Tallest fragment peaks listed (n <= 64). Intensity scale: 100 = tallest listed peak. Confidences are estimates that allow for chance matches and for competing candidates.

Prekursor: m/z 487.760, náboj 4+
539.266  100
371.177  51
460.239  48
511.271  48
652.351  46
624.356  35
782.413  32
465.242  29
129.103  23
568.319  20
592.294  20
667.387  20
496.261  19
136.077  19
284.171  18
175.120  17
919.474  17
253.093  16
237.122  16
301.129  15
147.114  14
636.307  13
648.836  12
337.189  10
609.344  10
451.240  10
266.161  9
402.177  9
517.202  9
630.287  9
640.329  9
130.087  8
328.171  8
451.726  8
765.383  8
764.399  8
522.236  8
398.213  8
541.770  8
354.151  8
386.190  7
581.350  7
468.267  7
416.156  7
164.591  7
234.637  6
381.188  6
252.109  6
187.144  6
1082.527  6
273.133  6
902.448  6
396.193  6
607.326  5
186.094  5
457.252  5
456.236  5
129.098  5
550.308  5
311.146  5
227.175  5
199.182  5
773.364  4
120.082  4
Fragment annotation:
147.114: y(1) +K
284.171: y(2) +H
398.213: y(3) +N
568.319: y(5) +GL
667.387: y(6) +V
782.413: y(7) +D
919.474: y(8) +H
460.239: y(8)^2
1082.527: y(9) +Y
541.770: y(9)^2
592.294: y(10)^2 +T
648.836: y(11)^2 +L
371.177: b(3) +[Carbamyl]-GNR
186.094: b(3)^2
539.266: b(5) +PA
652.351: b(6) +I
129.103: y(1)-H2O
130.087: y(1)-NH3
266.161: y(2)-H2O
381.188: y(3)-NH3
764.399: y(7)-H2O
765.383: y(7)-NH3
902.448: y(8)-NH3
451.726: y(8)-NH3^2
640.329: y(11)-NH3^2
354.151: b(3)-NH3
522.236: b(5)-NH3
511.271: a(5)
624.356: a(6)
199.182: internal IL-CO
227.175: internal IL
252.109: internal NH
253.093: internal HD
273.133: internal YH-CO
301.129: internal YH
402.177: internal TYH
416.156: internal YHD
517.202: internal TYHD
136.077: imm. Y
Proposed sequence: [Carbamyl]-GNRPAILTYHDVGLNHK
Confidence: firm, 99%
Other possibilities: none
Formula: C85H134N28O25; Monoisotopic mass: 1947.0075 Da; Backbone bonds with an ion: 12 of 16; Protein: Protein NDRG4 (NDRG4, Q9ULP0); Residues: 28-44; Taxon: Homo sapiens; Order taken from the database: G1-R3, P4-A5, G13-L14

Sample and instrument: The sample analysed here came from Homo sapiens. Digestion: trypsin. Ion dissociation was performed by HCD.